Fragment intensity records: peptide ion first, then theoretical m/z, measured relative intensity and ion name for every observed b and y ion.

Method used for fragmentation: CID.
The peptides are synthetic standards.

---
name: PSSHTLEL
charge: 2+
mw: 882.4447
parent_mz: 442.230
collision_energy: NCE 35
mz_values: [132.102,185.092,255.619,261.145,272.124,306.671,312.161,374.229,376.682,393.703,409.183,475.276,510.231,623.315,699.367,752.357,786.399]
intensity_values: [323,107,538,538,323,323,752,430,9999,323,752,215,538,1936,323,1827,215]
assignment: ["y1","b2","b5++","y2","b3","y5++","b6++","y3","b7++","y7++","b4","y4","b5","b6","y6","b7","y7"]

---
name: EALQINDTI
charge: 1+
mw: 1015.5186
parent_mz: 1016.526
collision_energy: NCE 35
mz_values: [314.171,442.230,462.219,555.314,575.304,669.357,703.362,784.384,816.446,885.431,887.483]
intensity_values: [500,1500,400,5898,2300,2300,3100,4799,3100,9999,200]
assignment: ["b3","b4","y4","b5","y5","b6","y6","b7","y7","b8","y8"]

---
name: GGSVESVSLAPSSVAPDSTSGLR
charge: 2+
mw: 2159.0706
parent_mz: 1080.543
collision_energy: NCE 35
mz_values: [616.294,620.336,735.363,816.410,832.416,887.447,903.453,980.005,1002.521,1089.553,1158.564,1176.585,1257.632,1273.638,1328.669,1344.675,1457.759,1540.749,1544.792,1643.860,1728.829,1730.892]
intensity_values: [200,500,100,500,3000,1400,2500,100,300,300,100,200,600,9999,900,3798,500,100,1800,100,100,100]
assignment: ["b7","y6","y7","b9","y8","b10","y9","y20++","y10","y11","b13","y12","b14","y13","b15","y14","y15","b17","y16","y17","b19","y18"]

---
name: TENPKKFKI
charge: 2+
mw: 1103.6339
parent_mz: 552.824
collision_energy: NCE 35
mz_values: [231.098,260.197,345.140,380.758,407.265,437.779,487.277,502.300,535.360,663.455,698.383,760.508,845.452,874.551]
intensity_values: [1000,300,300,400,500,4499,9999,200,1100,200,500,1999,500,700]
assignment: ["b2","y2","b3","y6++","y3","y7++","b8++","y8++","y4","y5","b6","y6","b7","y7"]

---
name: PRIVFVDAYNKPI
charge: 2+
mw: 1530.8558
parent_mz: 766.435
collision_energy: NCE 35
mz_values: [229.155,254.161,353.200,357.250,367.245,414.242,449.761,460.248,466.314,471.293,531.293,588.314,613.382,634.356,652.362,700.888,705.393,712.450,717.909,820.420,827.477,898.515,919.488,1061.578,1066.557,1165.625,1175.621,1278.709,1303.716]
intensity_values: [1999,300,100,500,300,400,400,700,1400,200,200,1200,1500,800,9999,3899,4899,4599,1300,1500,9501,4499,300,6000,400,200,7499,300,8500]
assignment: ["y2","b2","y6++","y3","b3","b7++","b8++","y8++","b4","y4","b9++","b10++","b5","y5","b11++","b12++","y6","b6","y12++","y7","b7","b8","y8","b9","y9","y10","b10","y11","b11"]

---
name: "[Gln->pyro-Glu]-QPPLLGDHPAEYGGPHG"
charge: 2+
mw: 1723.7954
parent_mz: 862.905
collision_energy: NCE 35
mz_values: [306.145,310.151,367.172,419.229,424.194,505.259,511.228,532.313,569.780,587.257,589.334,597.252,653.794,704.361,708.333,710.336,716.300,756.859,758.863,787.337,807.389,825.389,841.420,884.390,938.473,1009.510,1021.449,1136.476,1138.553,1193.497,1301.616,1306.581,1358.638,1415.659,1419.665,1512.712,1516.718]
intensity_values: [700,600,400,2500,1300,100,600,1600,200,3501,600,900,2800,300,300,100,1000,100,3701,1200,200,5000,5698,9999,300,1000,3999,1000,3300,7797,1500,1000,800,1300,100,200,200]
assignment: ["b3","y3","y4","b4","y5","b10++","y10++","b5","b11++","y6","b6","y12++","y13++","b7","b14++","y14++","y7","b15++","y15++","y8","y16++","b16++","b8","y9","b9","b10","y10","y11","b11","y12","b12","y13","b13","b14","y14","b15","y15"]